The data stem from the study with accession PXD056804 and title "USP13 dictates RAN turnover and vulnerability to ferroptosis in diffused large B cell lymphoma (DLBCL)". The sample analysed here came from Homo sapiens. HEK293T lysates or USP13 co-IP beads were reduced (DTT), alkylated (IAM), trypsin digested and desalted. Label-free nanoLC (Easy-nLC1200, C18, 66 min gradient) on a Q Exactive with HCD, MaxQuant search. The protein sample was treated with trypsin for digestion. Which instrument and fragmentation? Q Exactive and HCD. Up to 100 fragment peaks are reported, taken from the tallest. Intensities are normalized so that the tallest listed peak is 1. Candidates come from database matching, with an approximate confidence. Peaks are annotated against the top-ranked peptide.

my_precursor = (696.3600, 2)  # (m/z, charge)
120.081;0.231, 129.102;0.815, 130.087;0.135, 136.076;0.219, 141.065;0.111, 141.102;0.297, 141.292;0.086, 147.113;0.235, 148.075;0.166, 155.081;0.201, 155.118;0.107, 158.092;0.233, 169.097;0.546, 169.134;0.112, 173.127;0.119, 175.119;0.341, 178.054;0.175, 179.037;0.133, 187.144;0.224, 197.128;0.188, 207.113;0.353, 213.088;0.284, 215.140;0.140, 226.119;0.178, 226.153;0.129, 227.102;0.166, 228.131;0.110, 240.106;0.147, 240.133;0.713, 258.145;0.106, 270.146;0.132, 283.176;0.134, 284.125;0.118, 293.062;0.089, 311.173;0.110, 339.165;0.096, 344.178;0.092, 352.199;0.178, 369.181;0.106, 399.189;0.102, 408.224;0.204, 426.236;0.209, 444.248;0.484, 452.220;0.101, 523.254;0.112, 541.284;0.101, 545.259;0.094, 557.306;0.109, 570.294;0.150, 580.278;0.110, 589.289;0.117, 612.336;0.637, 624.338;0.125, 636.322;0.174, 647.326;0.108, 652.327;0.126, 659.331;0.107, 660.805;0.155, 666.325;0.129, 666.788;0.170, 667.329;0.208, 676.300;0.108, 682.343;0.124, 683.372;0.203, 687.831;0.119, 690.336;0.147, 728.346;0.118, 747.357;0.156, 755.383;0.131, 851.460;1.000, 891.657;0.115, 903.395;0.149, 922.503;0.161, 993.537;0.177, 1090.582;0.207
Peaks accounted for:
  147.113 y1
  444.248 y4
  612.336 y6
  683.372 y7
  851.460 y9
  426.236 y9++
  922.503 y10
  993.537 y11
  1090.582 y12
  399.189 b4
  129.102 y1-H2O
  130.087 y1-NH3
  258.145 y2-H2O
  213.088 b2-H2O
  284.125 b3-H2O
  452.220 b5-H2O
  523.254 b6-H2O
  240.133 internal-APA
  270.146 internal-TAP
  311.173 internal-APAA
  408.224 internal-PAAPA
Likeliest peptide: ETAPAAPAAPAPAEK (prob. 99%)
Mods: none
Elemental formula: C61H98N16O21
Calculated mass: 1390.7092 Da
Mass error: -2.7 ppm
Cleavages seen: 8 of 14
Protein: Histone H1.4 (H1-4, P10412)
Residues: 3-17
Measured neutral mass: 1390.705 Da
Termini: one end was not made by the enzyme
Order not shown by the fragments: E1-A3, P7-A8, P10-A11, P12-E14